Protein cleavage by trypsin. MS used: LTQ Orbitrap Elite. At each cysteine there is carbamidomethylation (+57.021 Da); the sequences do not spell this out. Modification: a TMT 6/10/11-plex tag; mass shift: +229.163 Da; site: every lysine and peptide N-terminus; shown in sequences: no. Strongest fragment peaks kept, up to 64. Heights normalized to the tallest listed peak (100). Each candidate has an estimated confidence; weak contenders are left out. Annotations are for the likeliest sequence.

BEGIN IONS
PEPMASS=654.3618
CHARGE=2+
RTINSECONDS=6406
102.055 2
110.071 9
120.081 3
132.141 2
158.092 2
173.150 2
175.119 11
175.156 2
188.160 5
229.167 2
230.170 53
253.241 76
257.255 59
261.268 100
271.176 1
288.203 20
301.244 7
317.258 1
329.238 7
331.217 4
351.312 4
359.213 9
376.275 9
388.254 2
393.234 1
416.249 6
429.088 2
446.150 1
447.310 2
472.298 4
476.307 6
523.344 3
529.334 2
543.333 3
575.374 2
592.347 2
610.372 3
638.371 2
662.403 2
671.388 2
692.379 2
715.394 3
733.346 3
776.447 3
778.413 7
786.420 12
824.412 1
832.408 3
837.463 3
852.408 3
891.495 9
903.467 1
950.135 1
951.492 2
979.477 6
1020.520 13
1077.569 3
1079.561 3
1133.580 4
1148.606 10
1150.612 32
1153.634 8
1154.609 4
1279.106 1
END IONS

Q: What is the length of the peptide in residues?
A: 10 residues.

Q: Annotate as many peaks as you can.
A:
  102.06 imm(E)
  120.08 imm(F)
  158.09 y1-NH3
  175.12 y1
  230.17 tag ion
  271.18 y2-NH3
  288.20 y2
  301.24 a1
  329.24 b1
  476.31 b2
  575.37 b3
  662.40 b4
  733.35 y7
  776.45 b6
  832.41 y8
  979.48 y9
  1020.52 b8

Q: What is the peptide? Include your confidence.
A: VFVSGGEDLR, probability 0.99
Probably mixed in: WLGESEK [z=2] - y1 376.28, b2 529.33, y3 592.35, b4 715.39, y5 778.41, y6 891.50